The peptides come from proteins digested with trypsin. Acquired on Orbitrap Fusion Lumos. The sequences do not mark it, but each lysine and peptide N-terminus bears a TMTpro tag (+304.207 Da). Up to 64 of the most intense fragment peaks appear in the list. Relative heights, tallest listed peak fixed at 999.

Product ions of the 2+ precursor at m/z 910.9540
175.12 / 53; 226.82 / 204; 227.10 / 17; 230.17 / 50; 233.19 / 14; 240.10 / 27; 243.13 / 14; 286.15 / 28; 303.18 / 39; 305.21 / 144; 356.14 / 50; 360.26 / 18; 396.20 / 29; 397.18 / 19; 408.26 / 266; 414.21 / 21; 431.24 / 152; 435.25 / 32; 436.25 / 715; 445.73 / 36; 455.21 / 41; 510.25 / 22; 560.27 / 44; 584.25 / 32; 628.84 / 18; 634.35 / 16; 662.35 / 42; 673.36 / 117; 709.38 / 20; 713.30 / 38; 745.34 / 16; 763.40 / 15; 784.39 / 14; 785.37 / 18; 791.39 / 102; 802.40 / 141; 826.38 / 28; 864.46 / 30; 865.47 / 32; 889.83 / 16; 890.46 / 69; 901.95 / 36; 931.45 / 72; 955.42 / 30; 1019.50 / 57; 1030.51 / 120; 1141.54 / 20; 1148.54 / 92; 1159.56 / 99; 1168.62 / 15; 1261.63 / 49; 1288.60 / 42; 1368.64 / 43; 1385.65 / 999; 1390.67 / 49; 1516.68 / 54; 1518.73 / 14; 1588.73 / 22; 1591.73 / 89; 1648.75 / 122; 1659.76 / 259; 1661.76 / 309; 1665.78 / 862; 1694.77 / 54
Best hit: MPEEVEELEQQR
Match confidence: near certain
Mods: only the fixed ones
Formula: C70[13C]7H126N18[15N]2O28S
Precursor error: -0.7 ppm
Intensity explained: 62%
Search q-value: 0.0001
Measured neutral mass: 1819.893 Da
Assigned peaks:
  175.12 y1
  227.10 internal PE
  243.13 internal EL
  286.15 y2-NH3
  303.18 y2
  305.21 whole tag
  356.14 internal PEE
  408.26 a1
  414.21 y3-NH3
  431.24 y3
  436.25 b1
  455.21 internal PEEV
  560.27 y4
  584.25 internal PEEVE
  634.35 a3
  662.35 b3
  673.36 y5
  713.30 internal PEEVEE
  763.40 a4
  784.39 y6-H2O
  785.37 y6-NH3
  791.39 b4
  802.40 y6
  890.46 b5
  901.95 parent-H2O(2+)
  931.45 y7
  1019.50 b6
  1030.51 y8
  1141.54 y9-H2O
  1148.54 b7
  1159.56 y9
  1261.63 b8
  1288.60 y10
  1368.64 y11-NH3
  1385.65 y11
  1390.67 b9
  1518.73 b10